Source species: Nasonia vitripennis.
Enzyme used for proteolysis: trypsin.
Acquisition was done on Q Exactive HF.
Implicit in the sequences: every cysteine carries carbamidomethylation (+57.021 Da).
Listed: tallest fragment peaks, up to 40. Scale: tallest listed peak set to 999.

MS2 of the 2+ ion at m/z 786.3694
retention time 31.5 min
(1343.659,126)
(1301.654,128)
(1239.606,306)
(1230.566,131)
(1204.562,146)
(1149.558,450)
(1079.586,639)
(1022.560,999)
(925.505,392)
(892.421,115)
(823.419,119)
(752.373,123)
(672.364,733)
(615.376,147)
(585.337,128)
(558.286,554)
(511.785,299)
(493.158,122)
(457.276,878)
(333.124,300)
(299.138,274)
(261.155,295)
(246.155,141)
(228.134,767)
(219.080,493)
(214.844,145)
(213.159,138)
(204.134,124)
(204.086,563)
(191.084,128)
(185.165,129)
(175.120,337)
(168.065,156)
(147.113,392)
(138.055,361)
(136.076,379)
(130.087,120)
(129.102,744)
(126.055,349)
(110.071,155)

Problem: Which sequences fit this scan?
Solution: {"M(+15.99)ANCGPPGVSGAPVGGK": 0.99}

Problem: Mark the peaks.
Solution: [(129.102, "y1-H2O"), (130.087, "y1-NH3"), (147.113, "y1"), (191.084, "a2"), (204.134, "y2"), (219.080, "b2"), (261.155, "y3"), (333.124, "b3"), (457.276, "y5"), (493.158, "b4"), (511.785, "y12++"), (585.337, "y7"), (672.364, "y8"), (925.505, "y11"), (1022.560, "y12"), (1079.586, "y13"), (1239.606, "y14")]

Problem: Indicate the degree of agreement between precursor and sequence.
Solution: The m/z should be 786.3689 in theory, so the error is +0.7 ppm.